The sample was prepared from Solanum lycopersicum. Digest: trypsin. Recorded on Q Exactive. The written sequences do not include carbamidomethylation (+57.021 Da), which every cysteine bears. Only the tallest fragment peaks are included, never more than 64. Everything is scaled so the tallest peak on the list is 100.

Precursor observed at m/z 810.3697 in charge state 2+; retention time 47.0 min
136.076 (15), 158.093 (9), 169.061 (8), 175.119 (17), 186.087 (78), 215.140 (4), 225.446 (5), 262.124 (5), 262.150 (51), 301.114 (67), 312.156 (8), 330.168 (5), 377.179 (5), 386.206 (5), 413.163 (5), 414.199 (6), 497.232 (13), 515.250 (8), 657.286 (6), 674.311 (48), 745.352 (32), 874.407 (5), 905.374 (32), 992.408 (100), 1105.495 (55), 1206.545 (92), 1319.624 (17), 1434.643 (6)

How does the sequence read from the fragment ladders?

The 2+ precursor ion, m/z 810.3697, has neutral mass 1618.725 Da.

y ladder (C-terminus first), start = water + proton (19.018):
y1 175.119: +156.101 = R
y2 262.150: +87.031 = S
y3 377.179: +115.029 = D
y(n) 674.311: +297.132 = a gap, left open
y(n) 745.352: +71.041 = A
y(n) 905.374: +160.022 = C(+57.02)
y(n) 992.408: +87.034 = S
y(n) 1105.495: +113.087 = L/I
y(n) 1206.545: +101.050 = T
y(n) 1319.624: +113.079 = L/I
y(n) 1434.643: +115.019 = D
Difference between MH+ and the last y ion: 185.09 = a gap consistent with A + N, or G + Q

b ladder, read from the N-terminal end, beginning with a proton (1.007):
b2 186.087: +185.080 = a gap consistent with A + N, or G + Q
b3 301.114: +115.027 = D
b4 414.199: +113.085 = L/I
b5 515.250: +101.051 = T

Together the steps give <185.080>DLTLSCA<297.132>DSR, with each open stretch written as its mass. Leu and Ile weigh the same, so both are written L.

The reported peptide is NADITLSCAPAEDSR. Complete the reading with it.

185.080 Da is NA, whose residues add up to 185.080.
297.132 Da is PAE, whose residues add up to 297.132.
Calculated mass 1618.726 Da; observed 1618.725 Da.

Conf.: secure
Fragment ions: 158.093 (a2) | 169.061 (b2-NH3) | 175.119 (y1) | 186.087 (b2) | 215.140 (int(IT)) | 262.150 (y2) | 301.114 (b3) | 312.156 (int(DIT-H2O)) | 330.168 (int(DIT)) | 377.179 (y3) | 386.206 (a4) | 414.199 (b4) | 497.232 (b5-H2O) | 515.250 (b5) | 657.286 (y6-NH3) | 674.311 (y6) | 745.352 (y7) | 905.374 (y8) | 992.408 (y9) | 1105.495 (y10) | 1206.545 (y11) | 1319.624 (y12) | 1434.643 (y13)